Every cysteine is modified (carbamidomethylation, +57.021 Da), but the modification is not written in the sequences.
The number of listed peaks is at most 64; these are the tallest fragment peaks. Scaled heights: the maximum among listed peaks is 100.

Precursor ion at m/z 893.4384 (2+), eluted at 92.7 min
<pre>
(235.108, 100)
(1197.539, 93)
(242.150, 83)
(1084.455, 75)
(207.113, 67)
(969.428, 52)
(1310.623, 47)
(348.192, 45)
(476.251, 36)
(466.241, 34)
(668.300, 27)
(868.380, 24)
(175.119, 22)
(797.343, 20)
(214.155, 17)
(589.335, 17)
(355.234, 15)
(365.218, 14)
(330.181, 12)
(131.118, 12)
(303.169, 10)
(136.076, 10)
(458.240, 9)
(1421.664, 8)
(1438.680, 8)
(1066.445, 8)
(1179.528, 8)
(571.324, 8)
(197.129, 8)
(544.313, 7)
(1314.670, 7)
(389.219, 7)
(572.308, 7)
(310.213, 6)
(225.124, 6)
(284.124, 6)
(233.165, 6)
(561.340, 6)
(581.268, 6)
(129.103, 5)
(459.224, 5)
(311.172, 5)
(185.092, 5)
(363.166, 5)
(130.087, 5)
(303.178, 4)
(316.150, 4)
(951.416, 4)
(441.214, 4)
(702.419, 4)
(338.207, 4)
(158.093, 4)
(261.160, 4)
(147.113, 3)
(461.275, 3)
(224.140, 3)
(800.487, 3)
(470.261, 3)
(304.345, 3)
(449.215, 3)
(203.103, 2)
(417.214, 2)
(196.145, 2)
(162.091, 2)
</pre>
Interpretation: SFLQIIDTAESDYQR (confidence 0.99)
Mods: none
Molecular formula: C78H120N20O28
Mass error: +2.3 ppm
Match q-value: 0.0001
Precursor neutral mass: 1784.862 Da
Order not fixed by the main ion series: S1-F2
Fragment ions:
  235.108 b2
  1197.539 y10
  242.150 LQ internal
  1084.455 y9
  207.113 a2
  969.428 y8
  1310.623 y11
  348.192 b3
  476.251 b4
  466.241 y3
  668.300 y5
  868.380 y7
  175.119 y1
  797.343 y6
  214.155 LQ-CO internal
  589.335 b5
  355.234 LQI internal
  330.181 b3-H2O
  136.076 immonium Y
  458.240 b4-H2O
  1421.664 y12-NH3
  1438.680 y12
  1066.445 y9-H2O
  1179.528 y10-H2O
  571.324 b5-H2O
  389.219 FLQ internal
  572.308 b5-NH3
  233.165 FL-CO internal
  561.340 a5
  581.268 y4
  459.224 b4-NH3
  303.178 y2
  951.416 y8-H2O
  702.419 b6
  158.093 y1-NH3
  261.160 FL internal
  470.261 QIID internal
  449.215 y3-NH3

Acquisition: The proteins had been digested by trypsin. Instrument for these spectra: Q Exactive.